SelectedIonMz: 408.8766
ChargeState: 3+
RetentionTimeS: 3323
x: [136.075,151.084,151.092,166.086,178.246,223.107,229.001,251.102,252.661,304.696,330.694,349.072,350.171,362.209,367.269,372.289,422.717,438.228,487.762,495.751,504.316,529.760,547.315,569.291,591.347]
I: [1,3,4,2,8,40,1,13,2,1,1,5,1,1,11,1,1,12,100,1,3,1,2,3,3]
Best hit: SYVWRTYHL (confidence 90%)
Modified residues: none
Calculated monoisotopic mass: 1223.6087 Da
Bonds covered: 3 of 8
Taxon: Homo sapiens
Neutral mass: 1223.608 Da
Order taken from the database: W4-L9
Fragment ions:
y6(2+) 438.23
y7(2+) 487.76
y8(2+) 569.29
b2 251.10
b3 350.17
a2 223.11
imm(Y) 136.08

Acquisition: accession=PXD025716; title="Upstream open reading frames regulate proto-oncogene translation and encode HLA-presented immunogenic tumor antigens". Organism: Homo sapiens. The sample: material: CD34-enriched hematopoietic progenitor cells from mobilized blood; clinical group: benign (no hematological malignancy); extract: HLA class I peptides (W6/32 immunoaffinity); method: nano-LC-MS/MS, Orbitrap Fusion Lumos, CID, positive. The samples were not digested with a protease. MS/MS fragmentation: CID.